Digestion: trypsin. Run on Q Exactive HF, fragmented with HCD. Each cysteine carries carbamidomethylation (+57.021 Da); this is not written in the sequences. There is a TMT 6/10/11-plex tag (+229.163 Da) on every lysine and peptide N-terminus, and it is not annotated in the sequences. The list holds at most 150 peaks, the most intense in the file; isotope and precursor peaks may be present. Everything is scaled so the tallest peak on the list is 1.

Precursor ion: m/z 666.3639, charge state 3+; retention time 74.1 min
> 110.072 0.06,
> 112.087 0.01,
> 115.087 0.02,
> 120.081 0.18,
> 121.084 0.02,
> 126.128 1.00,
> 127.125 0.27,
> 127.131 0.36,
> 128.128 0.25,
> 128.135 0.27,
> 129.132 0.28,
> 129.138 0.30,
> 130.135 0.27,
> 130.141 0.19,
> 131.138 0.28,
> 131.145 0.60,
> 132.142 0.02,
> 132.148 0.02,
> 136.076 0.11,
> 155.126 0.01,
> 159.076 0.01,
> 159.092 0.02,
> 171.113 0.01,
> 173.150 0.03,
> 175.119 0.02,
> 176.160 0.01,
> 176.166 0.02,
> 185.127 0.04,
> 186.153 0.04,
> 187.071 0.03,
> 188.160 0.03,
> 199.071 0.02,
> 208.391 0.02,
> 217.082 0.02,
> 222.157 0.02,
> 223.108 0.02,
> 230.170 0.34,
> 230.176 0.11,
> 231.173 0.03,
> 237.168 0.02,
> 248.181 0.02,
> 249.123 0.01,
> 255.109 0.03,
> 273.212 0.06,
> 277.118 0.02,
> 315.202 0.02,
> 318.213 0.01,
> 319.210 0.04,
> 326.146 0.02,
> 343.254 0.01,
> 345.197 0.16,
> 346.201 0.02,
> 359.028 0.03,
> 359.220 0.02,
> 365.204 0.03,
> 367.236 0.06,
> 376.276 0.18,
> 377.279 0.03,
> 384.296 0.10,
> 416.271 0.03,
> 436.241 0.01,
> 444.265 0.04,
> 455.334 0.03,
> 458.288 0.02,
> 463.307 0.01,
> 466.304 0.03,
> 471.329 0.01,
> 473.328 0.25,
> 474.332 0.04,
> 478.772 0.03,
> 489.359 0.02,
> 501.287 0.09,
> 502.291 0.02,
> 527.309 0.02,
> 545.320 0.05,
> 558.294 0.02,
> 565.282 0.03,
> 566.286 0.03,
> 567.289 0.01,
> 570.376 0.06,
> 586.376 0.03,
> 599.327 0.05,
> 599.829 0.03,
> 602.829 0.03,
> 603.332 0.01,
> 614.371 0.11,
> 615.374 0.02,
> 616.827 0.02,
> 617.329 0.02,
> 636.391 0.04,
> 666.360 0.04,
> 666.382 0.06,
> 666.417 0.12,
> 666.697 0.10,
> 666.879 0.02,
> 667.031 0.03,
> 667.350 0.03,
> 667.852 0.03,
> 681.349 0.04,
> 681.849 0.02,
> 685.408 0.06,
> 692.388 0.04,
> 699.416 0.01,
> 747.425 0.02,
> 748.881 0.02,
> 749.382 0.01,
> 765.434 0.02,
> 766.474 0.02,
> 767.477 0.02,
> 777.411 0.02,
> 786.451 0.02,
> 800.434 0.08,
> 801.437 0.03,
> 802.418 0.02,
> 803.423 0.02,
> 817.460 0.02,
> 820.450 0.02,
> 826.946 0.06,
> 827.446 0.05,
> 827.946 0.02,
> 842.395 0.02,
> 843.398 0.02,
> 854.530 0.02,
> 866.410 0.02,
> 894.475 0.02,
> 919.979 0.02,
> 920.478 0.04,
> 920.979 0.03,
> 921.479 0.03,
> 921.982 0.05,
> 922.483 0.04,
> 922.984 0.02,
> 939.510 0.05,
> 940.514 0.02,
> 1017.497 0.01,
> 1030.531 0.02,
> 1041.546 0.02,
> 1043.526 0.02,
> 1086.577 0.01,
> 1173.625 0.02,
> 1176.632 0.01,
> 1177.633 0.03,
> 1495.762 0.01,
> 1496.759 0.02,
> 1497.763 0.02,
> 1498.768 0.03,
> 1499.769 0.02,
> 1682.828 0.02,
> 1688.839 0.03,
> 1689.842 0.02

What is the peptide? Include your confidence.
DVGLADRFEEYPK
Estimated probability: 99%

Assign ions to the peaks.
112.087 immonium R-NH3, 120.081 immonium F, 121.084 immonium F isotope, 126.128 reporter, 127.125 reporter, 127.131 reporter, 128.128 reporter, 128.135 reporter, 129.132 reporter, 129.138 reporter, 130.135 reporter, 130.141 reporter, 131.138 reporter, 131.145 reporter, 132.142 reporter isotope, 132.148 reporter isotope, 136.076 immonium Y, 159.076 internal AD-CO, 171.113 internal GL, 185.127 internal LA, 187.071 internal AD, 230.170 tag ion, 231.173 tag ion isotope, 237.168 y2++, 249.123 internal FE-CO, 277.118 internal FE, 345.197 b1, 346.201 b1 isotope, 376.276 y1, 377.279 y1 isotope, 416.271 a2, 444.265 b2, 473.328 y2, 474.332 y2 isotope, 478.772 b7++, 501.287 b3, 502.291 b3 isotope, 586.376 a4, 599.327 y7++, 599.829 y7++ isotope, 614.371 b4, 615.374 b4 isotope, 616.827 b9++, 617.329 b9++ isotope, 636.391 y3, 666.360 precursor+++, 681.349 b10++, 681.849 b10++ isotope, 685.408 b5, 747.425 y4-H2O, 765.434 y4, 777.411 y11++, 800.434 b6, 801.437 b6 isotope, 826.946 y12++, 827.446 y12++ isotope, 827.946 y12++ 2nd isotope, 894.475 y5, 939.510 b7-NH3, 940.514 b7-NH3 isotope, 1041.546 y6, 1086.577 b8-NH3

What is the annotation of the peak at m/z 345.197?
At m/z 345.197 the ion is b1, which denotes the first residue (D), charge 1+.

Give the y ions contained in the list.
y1, y2, y3, y4, y5, y6, y7, y11 and y12.

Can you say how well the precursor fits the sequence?
The theoretical m/z is 666.3630, which gives an error of +1.4 ppm.

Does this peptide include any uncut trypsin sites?
Yes, 1: after R7.